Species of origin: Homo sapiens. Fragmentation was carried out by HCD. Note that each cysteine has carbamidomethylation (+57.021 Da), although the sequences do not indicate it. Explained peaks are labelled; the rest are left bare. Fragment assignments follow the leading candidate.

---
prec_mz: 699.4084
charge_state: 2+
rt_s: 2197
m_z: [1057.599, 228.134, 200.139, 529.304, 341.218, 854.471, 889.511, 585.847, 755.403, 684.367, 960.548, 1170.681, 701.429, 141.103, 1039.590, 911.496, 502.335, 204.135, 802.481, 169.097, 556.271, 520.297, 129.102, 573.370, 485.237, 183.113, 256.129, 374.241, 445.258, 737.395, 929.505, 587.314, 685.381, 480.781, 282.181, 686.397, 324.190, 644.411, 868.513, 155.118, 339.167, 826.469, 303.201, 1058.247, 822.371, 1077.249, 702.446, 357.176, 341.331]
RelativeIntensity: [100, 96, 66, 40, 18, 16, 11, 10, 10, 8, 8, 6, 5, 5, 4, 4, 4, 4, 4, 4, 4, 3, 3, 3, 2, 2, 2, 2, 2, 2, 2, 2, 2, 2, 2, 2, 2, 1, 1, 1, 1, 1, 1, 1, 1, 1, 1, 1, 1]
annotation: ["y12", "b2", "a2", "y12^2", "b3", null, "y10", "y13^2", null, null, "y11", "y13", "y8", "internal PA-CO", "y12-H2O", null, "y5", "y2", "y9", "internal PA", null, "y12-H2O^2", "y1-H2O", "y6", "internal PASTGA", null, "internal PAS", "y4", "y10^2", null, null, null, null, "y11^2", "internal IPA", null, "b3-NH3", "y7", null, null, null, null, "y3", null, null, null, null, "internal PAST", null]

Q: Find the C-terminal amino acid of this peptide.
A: K, that is, lysine.

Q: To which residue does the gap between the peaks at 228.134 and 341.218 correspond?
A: Observed 113.084, residue mass 113.084, matched to leucine or isoleucine (L/I).

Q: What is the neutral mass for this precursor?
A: (m/z − 1.00728) × 2 = 1396.802 Da.

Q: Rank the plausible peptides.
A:
1. NIIPASTGAAKAVGK - 99%

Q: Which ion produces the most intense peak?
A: The ion y12 gives the peak at m/z 1057.599; it corresponds to the last 12 residues (PASTGAAKAVGK), charge 1+.